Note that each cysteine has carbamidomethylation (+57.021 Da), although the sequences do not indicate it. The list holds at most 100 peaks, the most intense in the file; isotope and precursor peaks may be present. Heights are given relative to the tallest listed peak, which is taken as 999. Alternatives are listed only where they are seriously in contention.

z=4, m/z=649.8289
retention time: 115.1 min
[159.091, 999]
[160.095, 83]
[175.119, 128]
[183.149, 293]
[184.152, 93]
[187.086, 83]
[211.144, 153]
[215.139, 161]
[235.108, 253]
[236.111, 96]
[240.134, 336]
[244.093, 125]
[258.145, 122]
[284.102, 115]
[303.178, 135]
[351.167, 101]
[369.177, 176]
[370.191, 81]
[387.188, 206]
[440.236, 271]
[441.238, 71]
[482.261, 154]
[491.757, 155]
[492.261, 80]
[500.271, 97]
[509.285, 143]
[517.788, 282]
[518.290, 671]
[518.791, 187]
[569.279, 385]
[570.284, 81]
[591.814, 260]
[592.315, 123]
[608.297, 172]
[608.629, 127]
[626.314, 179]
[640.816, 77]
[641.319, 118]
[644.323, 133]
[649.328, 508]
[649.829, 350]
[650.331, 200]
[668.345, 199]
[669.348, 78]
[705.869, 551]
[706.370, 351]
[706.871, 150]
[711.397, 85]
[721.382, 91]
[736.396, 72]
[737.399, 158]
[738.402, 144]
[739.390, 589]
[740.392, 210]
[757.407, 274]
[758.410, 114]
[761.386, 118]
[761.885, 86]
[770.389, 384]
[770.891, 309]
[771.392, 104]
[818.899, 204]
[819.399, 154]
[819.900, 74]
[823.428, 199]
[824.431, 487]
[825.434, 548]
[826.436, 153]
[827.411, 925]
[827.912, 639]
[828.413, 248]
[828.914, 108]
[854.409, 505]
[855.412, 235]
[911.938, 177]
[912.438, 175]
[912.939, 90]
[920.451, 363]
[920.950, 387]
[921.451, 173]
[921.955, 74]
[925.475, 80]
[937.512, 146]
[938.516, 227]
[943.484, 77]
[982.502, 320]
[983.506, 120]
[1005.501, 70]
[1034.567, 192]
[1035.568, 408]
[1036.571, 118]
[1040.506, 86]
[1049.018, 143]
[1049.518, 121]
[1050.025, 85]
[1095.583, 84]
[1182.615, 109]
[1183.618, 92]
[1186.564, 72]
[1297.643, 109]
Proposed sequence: EKEISGLWNELDSLKDAVEHQR (very strong)
Monoisotopic mass: 2595.2929 Da | Share of listed intensity explained: 69% | Backbone bonds with an ion: 20 of 21 | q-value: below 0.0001 | Source protein: Kinectin (KTN1, Q86UP2) | Position in protein: 1005-1026 | Organism: Homo sapiens | Order not fixed by the main ion series: E1-K2
Fragment matches: y1 +R (175.119), y2 +Q (303.178), y3 +H (440.236), y4 +E (569.279), y5 +V (668.345), y6 +A (739.390), y6++ (370.191), y7 +D (854.409), y8 +K (982.502), y8++ (491.757), y9 +L (1095.583), y10 +S (1182.615), y10++ (591.814), y11 +D (1297.643), y12++ +L (705.869), y13++ +E (770.389), y14++ +N (827.411), y15++ +W (920.451), y17++ +GL (1005.501), y18++ +S (1049.018), b2 +EK (258.145), b3 +E (387.188), b4 +I (500.271), b6 +SG (644.323), b7 +L (757.407), b8 +W (943.484), b10 +NE (1186.564), y11-NH3++ (640.816), y13-H2O++ (761.386), y14-NH3++ (818.899), y15-NH3++ (911.938), b2-H2O (240.134), b3-H2O (369.177), b4-H2O (482.261), b6-H2O (626.314), b8-H2O (925.475), b9-NH3 (1040.506), b11-H2O++ (641.319), parent++++ (649.829), int. NE (244.093), immonium W (159.091), immonium W iso1 (160.095), y3 iso1 (441.238), y8++ iso1 (492.261), y4 iso1 (570.284), y10++ iso1 (592.315), y5 iso1 (669.348), y12++ iso1 (706.370), y12++ iso2 (706.871), y6 iso1 (740.392), b7 iso1 (758.410), y13-H2O++ iso1 (761.885), y13++ iso1 (770.891), y13++ iso2 (771.392), y14-NH3++ iso1 (819.399), y14-NH3++ iso2 (819.900), y14++ iso1 (827.912), y14++ iso2 (828.413), y14++ iso3 (828.914), y7 iso1 (855.412), y15-NH3++ iso1 (912.438), y15-NH3++ iso2 (912.939), y15++ iso1 (920.950), y15++ iso2 (921.451), y15++ iso3 (921.955), y8 iso1 (983.506), y18++ iso1 (1049.518), y18++ iso2 (1050.025), y10 iso1 (1183.618)

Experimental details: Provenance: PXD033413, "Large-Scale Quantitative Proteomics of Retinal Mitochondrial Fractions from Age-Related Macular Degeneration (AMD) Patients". Sample species: Homo sapiens. Experimental condition: material: retinal pigment epithelium, organelle-enriched fraction; clinical group: no AMD (Minnesota Grading System stage 1). Proteolysis was carried out with trypsin. Acquisition was done on Orbitrap Fusion Lumos.